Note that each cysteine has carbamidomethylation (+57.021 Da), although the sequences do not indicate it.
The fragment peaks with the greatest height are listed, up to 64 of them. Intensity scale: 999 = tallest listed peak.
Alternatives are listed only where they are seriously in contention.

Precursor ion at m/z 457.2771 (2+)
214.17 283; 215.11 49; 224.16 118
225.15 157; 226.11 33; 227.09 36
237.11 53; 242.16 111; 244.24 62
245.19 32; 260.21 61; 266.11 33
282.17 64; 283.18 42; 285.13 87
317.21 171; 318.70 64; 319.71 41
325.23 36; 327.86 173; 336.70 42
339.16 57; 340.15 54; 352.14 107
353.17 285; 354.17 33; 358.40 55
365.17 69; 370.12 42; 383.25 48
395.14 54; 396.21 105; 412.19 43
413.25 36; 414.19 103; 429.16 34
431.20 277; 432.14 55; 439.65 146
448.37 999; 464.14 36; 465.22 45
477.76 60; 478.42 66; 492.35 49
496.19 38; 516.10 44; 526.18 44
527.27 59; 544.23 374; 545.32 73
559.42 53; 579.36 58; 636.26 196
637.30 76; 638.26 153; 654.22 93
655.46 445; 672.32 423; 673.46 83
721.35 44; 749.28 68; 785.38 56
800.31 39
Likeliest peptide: QIQLNGLK (0.70); or QLQLNGLK (0.30)
These differ only by I and L, which have the same mass.
Precursor neutral mass: 912.540 Da
Peak identities (top candidate): 448.37 precursor-H2O++, 672.32 y6+, 544.23 y5+, 353.17 b3-NH3+, 214.17 a2+, 431.20 y4+, 636.26 b6-H2O+, 317.21 y3+, 225.15 b2-NH3+, 224.16 b2-H2O+, 242.16 b2+ or y2-H2O+, 352.14 b3-H2O+, 414.19 y4-NH3+, 654.22 b6+, 673.46 y6+ 13C, 545.32 y5+ 13C, 749.28 b7-H2O+, 260.21 y2+, 527.27 y5-NH3+, 579.36 b5-H2O+, 785.38 y7+, 432.14 y4+ 13C, 465.22 b4-H2O+, 370.12 b3+, 354.17 b3-NH3+ 13C

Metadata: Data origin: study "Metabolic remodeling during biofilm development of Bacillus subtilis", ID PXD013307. Sample species: Bacillus subtilis subsp. subtilis NCIB 3610 = ATCC 6051 = DSM 10. Conditions of this sample: strain: NCIB 3610; material: pellicle biofilm cells; time: 28 h. Digestion was done with trypsin. The peptide ions were fragmented by HCD. Low-resolution MS/MS; allow 0.5 m/z on fragment masses.